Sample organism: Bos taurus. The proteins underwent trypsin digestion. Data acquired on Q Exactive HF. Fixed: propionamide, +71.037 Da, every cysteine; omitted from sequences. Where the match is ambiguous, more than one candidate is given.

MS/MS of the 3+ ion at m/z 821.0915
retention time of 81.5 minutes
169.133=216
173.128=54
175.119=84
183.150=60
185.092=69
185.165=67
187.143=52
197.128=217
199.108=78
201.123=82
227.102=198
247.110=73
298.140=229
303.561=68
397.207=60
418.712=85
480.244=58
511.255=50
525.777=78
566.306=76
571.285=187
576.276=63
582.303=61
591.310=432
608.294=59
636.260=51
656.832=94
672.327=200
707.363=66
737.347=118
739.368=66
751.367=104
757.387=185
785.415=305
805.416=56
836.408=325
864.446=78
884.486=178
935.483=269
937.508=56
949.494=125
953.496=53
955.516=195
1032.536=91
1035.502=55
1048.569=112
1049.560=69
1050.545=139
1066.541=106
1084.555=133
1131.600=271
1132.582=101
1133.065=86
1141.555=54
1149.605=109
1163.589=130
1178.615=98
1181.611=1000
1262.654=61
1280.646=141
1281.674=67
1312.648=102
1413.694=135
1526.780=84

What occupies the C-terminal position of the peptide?
That is lysine (K).

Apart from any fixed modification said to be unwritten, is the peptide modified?
Modifications to report: none.

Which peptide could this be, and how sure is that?
1) VPPDGLQEVLTMPEAVLTGHTEK (prob. 0.98)

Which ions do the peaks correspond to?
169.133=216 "a2"
173.128=54 "none"
175.119=84 "none"
183.150=60 "none"
185.092=69 "none"
185.165=67 "none"
187.143=52 "none"
197.128=217 "b2"
199.108=78 "PE-28 internal"
201.123=82 "none"
227.102=198 "PE internal"
247.110=73 "none"
298.140=229 "PEA internal"
303.561=68 "none"
397.207=60 "PEAV internal"
418.712=85 "none"
480.244=58 "PPDGL internal"
511.255=50 "none"
525.777=78 "none"
566.306=76 "none"
571.285=187 "y5"
576.276=63 "none"
582.303=61 "y11-18^2+"
591.310=432 "y11^2+"
608.294=59 "none"
636.260=51 "none"
656.832=94 "y12^2+"
672.327=200 "y6"
707.363=66 "b7"
737.347=118 "none"
739.368=66 "none"
751.367=104 "none"
757.387=185 "none"
785.415=305 "y7"
805.416=56 "none"
836.408=325 "b8"
864.446=78 "none"
884.486=178 "y8"
935.483=269 "b9"
937.508=56 "y9-18"
949.494=125 "none"
953.496=53 "none"
955.516=195 "y9"
1032.536=91 "none"
1035.502=55 "none"
1048.569=112 "b10"
1049.560=69 "none"
1050.545=139 "none"
1066.541=106 "y10-18"
1084.555=133 "y10"
1131.600=271 "b11-18"
1132.582=101 "b11-17"
1133.065=86 "y21^2+"
1141.555=54 "none"
1149.605=109 "b11"
1163.589=130 "y11-18"
1178.615=98 "none"
1181.611=1000 "y11"
1262.654=61 "b12-18"
1280.646=141 "b12"
1281.674=67 "none"
1312.648=102 "y12"
1413.694=135 "y13"
1526.780=84 "y14"

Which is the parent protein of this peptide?
Coronin-7 (CORO7, Q0V8F1), residues 565 to 587.